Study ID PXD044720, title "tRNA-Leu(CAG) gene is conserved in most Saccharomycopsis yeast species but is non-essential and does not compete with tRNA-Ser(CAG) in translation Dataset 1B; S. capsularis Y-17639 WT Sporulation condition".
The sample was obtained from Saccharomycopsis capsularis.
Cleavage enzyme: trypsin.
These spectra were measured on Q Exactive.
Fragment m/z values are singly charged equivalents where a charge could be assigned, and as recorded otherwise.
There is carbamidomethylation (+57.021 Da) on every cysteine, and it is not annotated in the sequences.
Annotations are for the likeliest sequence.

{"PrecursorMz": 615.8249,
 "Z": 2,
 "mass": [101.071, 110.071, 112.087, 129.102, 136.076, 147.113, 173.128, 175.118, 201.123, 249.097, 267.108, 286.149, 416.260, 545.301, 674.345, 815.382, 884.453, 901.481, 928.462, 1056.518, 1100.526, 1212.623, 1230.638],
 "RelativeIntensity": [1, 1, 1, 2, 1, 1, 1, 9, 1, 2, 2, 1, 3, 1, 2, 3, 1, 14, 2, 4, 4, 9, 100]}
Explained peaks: 175.12 [y1], 416.26 [y3], 545.30 [y4], 674.35 [y5], 901.48 [y7], 201.12 [b2], 815.38 [b7], 928.46 [b8], 1056.52 [b9], 286.15 [y2-NH3], 884.45 [y7-NH3], 1100.53 [y9-NH3], 173.13 [a2], 1230.64 [prec], 101.07 [immonium Q], 112.09 [immonium R-NH3]
Proposed sequence: ISEAREELQR, 99%
PTMs: none | Formula: C50H87N17O19 | Precursor error: -0.9 ppm | Share of listed intensity explained: 88% | Backbone bonds with an ion: 7 of 9 | Protein match: ADP-ribosylation factor (DASC09_007570, A0AAV5QFB2) | Order not shown by the fragments: I1-S2, A4-R5